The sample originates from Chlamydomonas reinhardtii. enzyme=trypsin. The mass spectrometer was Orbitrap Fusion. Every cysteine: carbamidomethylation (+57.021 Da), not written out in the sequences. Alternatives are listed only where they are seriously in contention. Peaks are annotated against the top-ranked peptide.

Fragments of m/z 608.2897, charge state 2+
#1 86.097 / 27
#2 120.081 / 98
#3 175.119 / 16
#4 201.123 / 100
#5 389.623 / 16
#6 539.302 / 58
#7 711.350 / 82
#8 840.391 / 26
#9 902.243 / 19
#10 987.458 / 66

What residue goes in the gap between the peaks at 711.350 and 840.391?
For a gap of 129.041, the match is glutamate (E), with residue mass 129.043.

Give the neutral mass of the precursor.
1214.565 Da [(m/z − 1.00728) × 2].

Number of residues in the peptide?
11 residues.

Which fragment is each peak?
175.119	y1 +R
539.302	y5
711.350	y7 +GD
840.391	y8 +E
987.458	y9 +F
201.123	a2
86.097	Imm-L/I
120.081	Imm-F

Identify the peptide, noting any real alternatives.
EVFEGDGHGLR (confident, 99%)

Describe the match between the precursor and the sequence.
The m/z calculates to 608.2913, so the error is -2.6 ppm.